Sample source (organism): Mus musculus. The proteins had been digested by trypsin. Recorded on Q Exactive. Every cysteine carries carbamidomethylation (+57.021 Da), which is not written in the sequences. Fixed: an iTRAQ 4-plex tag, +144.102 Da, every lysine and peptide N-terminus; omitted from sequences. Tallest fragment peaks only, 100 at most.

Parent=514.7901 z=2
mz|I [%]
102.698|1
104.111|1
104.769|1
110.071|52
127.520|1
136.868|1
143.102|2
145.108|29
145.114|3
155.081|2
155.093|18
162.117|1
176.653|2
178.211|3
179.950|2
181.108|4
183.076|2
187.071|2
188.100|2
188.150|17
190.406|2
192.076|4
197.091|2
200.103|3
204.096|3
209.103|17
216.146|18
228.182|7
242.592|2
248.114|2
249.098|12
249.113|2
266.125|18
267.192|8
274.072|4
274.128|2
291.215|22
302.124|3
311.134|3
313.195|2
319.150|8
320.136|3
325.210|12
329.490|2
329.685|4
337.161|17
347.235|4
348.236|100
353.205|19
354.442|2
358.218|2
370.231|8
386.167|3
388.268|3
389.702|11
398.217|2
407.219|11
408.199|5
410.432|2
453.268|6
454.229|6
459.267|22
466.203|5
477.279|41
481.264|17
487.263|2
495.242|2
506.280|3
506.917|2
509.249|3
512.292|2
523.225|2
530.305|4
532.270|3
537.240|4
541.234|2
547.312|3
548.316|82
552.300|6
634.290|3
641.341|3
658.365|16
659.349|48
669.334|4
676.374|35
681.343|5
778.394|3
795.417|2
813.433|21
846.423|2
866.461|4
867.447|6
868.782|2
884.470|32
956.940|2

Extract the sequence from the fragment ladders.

The precursor sits at m/z 514.7901 with charge 2+, so the neutral mass is 1027.566 Da.

In the y series, reading runs from the C-terminus and begins at water plus a proton (19.018):
y1 291.215: +272.197 = K(+144.10)
y2 348.236: +57.021 = G
y3 477.279: +129.043 = E
y4 548.316: +71.037 = A
y5 676.374: +128.058 = Q
y6 813.433: +137.059 = H
From the last y ion to the whole peptide (MH+): 215.14 = A with the terminal +144.10

b ions: N-terminus first, starting mass one proton (1.007):
b1 216.146: +215.139 = A with the terminal +144.10
b2 353.205: +137.059 = H
b3 481.264: +128.059 = Q
b4 552.300: +71.036 = A
b5 681.343: +129.043 = E
Going from the last b ion to the whole peptide (MH+ minus water): 329.22 = a gap consistent with G + K(+144.10)

The spectrum matches AHQAEGK, whose calculated mass is 1027.565 Da.

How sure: almost certain
Explained peaks: {"110.071": "imm. H", "145.108": "whole tag", "187.071": "internal EG", "188.150": "a1", "200.103": "internal QA", "216.146": "b1", "266.125": "internal HQ", "291.215": "y1", "325.210": "a2", "329.685": "y5-18^2", "337.161": "internal HQA", "348.236": "y2", "353.205": "b2", "386.167": "internal QAEG", "398.217": "y6-18^2", "407.219": "y6^2", "453.268": "a3", "459.267": "y3-18", "466.203": "internal HQAE", "477.279": "y3", "481.264": "b3", "506.280": "parent-17^2", "530.305": "y4-18", "548.316": "y4", "552.300": "b4", "658.365": "y5-18", "659.349": "y5-17", "676.374": "y5", "681.343": "b5", "795.417": "y6-18", "813.433": "y6"}